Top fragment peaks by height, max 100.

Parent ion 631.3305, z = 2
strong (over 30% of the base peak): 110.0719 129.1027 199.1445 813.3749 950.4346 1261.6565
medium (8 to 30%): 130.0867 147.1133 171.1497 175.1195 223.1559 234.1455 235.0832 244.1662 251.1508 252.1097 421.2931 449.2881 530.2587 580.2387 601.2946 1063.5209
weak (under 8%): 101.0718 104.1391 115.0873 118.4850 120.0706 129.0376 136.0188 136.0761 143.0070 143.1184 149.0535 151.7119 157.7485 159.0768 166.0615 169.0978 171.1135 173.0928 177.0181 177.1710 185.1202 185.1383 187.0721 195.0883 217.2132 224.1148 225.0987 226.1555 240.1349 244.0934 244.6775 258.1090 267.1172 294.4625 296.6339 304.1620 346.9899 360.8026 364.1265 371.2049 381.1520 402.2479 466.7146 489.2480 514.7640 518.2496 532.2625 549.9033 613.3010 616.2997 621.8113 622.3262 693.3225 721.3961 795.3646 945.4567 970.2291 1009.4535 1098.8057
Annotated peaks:
- 147.1133: y1
- 234.1455: y2
- 371.2049: y3
- 601.2946: y5
- 813.3749: y7
- 950.4346: y8
- 1063.5209: y9
- 532.2625: y9++
- 199.1445: b2
- 449.2881: b4
- 514.7640: b9++
- 129.1027: y1-H2O
- 130.0867: y1-NH3
- 795.3646: y7-H2O
- 466.7146: y8-H2O++
- 171.1497: a2
- 421.2931: a4
- 622.3262: p-H2O++
- 1261.6565: p
- 223.1559: internal-LH-CO
- 225.0987: internal-HS
- 251.1508: internal-LH
- 580.2387: internal-PDTEH
- 110.0719: imm. H
Putative peptide: VVLHPDTEHSK 99%
Formula: C55H88N16O18
Theoretical neutral mass: 1260.6463 Da
Explained intensity: 71%
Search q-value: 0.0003
Protein match: RNA-binding protein 28 (Rbm28, Q8CGC6)
Organism: Mus musculus
Precursor neutral mass: 1260.646 Da
Residues the ladder does not order: P5-D6, T7-E8

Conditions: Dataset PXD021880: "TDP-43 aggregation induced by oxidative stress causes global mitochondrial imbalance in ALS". The analysed material came from Mus musculus. The sample was digested using trypsin. Spectra from Q Exactive HF. Note that fragments of known charge are reported as if singly charged.